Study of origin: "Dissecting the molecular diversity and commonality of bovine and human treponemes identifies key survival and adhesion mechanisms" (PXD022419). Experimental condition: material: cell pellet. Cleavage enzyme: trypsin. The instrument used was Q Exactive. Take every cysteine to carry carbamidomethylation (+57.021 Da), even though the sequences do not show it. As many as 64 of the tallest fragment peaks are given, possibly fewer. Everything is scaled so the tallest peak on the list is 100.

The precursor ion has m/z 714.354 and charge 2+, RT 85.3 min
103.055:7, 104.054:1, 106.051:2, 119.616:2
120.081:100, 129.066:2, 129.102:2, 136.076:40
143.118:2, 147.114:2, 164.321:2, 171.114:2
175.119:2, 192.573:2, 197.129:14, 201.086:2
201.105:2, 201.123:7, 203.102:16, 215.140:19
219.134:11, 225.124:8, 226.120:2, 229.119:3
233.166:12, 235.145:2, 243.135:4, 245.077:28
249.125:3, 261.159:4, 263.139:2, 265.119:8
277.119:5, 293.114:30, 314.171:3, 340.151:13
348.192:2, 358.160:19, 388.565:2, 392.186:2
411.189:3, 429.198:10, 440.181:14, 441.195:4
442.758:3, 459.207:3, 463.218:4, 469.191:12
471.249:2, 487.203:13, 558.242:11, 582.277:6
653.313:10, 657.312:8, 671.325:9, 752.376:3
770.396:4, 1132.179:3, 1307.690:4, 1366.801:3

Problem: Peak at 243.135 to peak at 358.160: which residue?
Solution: Between the peaks lies a gap of 115.025, matching aspartate (D), for which the residue mass is 115.027.

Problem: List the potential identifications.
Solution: EIDEIAVYEFLS
Posterior probability: 99%

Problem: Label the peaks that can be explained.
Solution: 106.051 y1, 120.081 immonium F, 136.076 immonium Y, 143.118 internal-AV-CO, 171.114 internal-AV, 201.123 y2-H2O, 215.140 a2, 219.134 y2, 225.124 b2-H2O, 229.119 internal-ID, 233.166 internal-FL-CO, 235.145 internal-VY-CO, 243.135 b2, 245.077 internal-DE, 249.125 internal-EF-CO, 261.159 internal-FL, 263.139 internal-VY, 265.119 internal-YE-CO, 277.119 internal-EF, 293.114 internal-YE, 314.171 internal-EIA, 340.151 b3-H2O, 348.192 y3-H2O, 358.160 b3, 429.198 internal-DEIA, 440.181 internal-YEF, 459.207 a4, 463.218 internal-AVYE, 469.191 b4-H2O, 487.203 b4, 582.277 b5-H2O, 653.313 b6-H2O, 671.325 b6, 752.376 b7-H2O, 770.396 b7

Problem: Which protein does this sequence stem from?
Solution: FG-GAP repeat protein (FUT82_11210, A0A0B7GQC8, Treponema phagedenis), residues 341 to 352.

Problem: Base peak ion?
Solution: Ion immonium F is the peak at m/z 120.081: the immonium ion of phenylalanine.